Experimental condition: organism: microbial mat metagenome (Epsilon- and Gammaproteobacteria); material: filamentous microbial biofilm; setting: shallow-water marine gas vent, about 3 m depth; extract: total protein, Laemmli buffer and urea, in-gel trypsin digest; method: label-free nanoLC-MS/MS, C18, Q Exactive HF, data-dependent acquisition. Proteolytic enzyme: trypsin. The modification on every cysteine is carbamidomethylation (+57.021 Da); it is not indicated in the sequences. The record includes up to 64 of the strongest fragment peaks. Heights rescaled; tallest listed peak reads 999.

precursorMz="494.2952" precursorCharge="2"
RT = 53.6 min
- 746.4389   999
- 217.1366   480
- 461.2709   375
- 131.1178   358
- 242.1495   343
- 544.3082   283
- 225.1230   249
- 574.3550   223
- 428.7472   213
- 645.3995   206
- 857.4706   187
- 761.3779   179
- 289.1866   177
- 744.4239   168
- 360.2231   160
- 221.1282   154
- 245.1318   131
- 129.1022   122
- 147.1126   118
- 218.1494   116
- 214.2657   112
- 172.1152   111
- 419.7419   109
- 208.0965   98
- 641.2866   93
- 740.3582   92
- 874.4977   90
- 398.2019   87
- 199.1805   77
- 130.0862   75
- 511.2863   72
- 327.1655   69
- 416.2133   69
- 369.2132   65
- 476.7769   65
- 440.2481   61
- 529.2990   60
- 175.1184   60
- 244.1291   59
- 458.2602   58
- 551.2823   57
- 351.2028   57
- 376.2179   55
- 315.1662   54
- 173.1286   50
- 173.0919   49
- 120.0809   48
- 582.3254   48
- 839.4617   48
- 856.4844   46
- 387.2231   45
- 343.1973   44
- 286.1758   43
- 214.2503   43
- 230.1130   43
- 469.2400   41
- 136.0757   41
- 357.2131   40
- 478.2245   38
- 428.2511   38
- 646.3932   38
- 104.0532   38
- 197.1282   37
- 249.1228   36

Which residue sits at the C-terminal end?
Lysine, K.

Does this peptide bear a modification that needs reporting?
No modifications to list.

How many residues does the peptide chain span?
Residue count: 10.

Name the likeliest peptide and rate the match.
IQTAITAAAK
Conf.: very strong

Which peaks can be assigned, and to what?
129.1022 (y1-H2O+), 130.0862 (y1-NH3+), 147.1126 (y1+), 173.0919 (int. TA), 218.1494 (y2+), 225.1230 (b2-NH3+), 230.1130 (int. QT), 242.1495 (b2+), 244.1291 (int. TAA), 286.1758 (int. TAI), 289.1866 (y3+), 315.1662 (int. TAAA), 343.1973 (b3+), 357.2131 (int. AITA), 360.2231 (y4+), 387.2231 (int. TAIT), 428.7472 (y9-H2O++), 461.2709 (y5+), 574.3550 (y6+), 746.4389 (y8+), 856.4844 (y9-H2O+), 857.4706 (y9-NH3+), 874.4977 (y9+)

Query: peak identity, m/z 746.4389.
Peak m/z 746.4389 -> y8+: the last 8 residues (TAITAAAK), charge 1+.

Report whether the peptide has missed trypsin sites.
No missed sites.